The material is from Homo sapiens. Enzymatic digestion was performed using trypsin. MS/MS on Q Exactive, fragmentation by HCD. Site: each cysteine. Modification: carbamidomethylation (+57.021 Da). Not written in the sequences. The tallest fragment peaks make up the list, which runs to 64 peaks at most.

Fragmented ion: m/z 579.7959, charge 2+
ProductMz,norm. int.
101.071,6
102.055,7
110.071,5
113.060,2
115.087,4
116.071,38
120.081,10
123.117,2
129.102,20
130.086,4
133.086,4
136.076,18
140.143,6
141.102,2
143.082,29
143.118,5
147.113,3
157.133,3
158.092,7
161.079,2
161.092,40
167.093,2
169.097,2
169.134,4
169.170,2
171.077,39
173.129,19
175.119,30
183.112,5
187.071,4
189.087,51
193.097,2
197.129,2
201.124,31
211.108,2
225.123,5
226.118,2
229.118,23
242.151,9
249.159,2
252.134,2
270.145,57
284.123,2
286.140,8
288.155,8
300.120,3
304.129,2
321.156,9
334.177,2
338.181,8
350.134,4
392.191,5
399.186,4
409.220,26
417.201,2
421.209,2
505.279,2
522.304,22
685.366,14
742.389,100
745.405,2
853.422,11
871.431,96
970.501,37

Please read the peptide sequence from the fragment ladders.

Since the precursor at m/z 579.7959 has charge 2+, its neutral mass is 1157.577 Da.

y-ion series, C-terminus onward, starting at 19.018 (water plus a proton):
y1 175.119: +156.101 = R
y2 338.181: +163.062 = Y
y3 409.220: +71.039 = A
y4 522.304: +113.084 = L/I
y5 685.366: +163.062 = Y
y6 742.389: +57.023 = G
y7 871.431: +129.042 = E
y8 970.501: +99.070 = V
From the final y ion to the whole peptide (MH+): 188.08 = perhaps S + T (order unknown)

The b series goes from the N-terminus, and its starting value is a proton (1.007):
b2 189.087: +188.080 = perhaps G + M, or S + T (order unknown)
b3 288.155: +99.068 = V
b4 417.201: +129.046 = E

What the steps support is {188.080}VEGYLAYR; they leave the rest open. Any L could be I.

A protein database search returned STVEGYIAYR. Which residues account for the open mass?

188.080 = ST (calculated 188.080)
Peptide mass: 1157.572 Da (calculated).

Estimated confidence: 99%
Ion assignments: imm. E at 102.055; imm. Y at 136.076; y1-NH3 at 158.092; a2 at 161.092; b2-H2O at 171.077; int(TV-CO) at 173.129; y1 at 175.119; int(TV-H2O) at 183.112; int(EG) at 187.071; b2 at 189.087; int(TV) at 201.124; int(VE-H2O) at 211.108; int(VE) at 229.118; b3-H2O at 270.145; int(VEG) at 286.140; b3 at 288.155; y2-NH3 at 321.156; int(GYI) at 334.177; y2 at 338.181; int(EGY) at 350.134; y3-NH3 at 392.191; b4-H2O at 399.186; y3 at 409.220; b4 at 417.201; y4-NH3 at 505.279; y4 at 522.304; y5 at 685.366; y6 at 742.389; y7-H2O at 853.422; y7 at 871.431; y8 at 970.501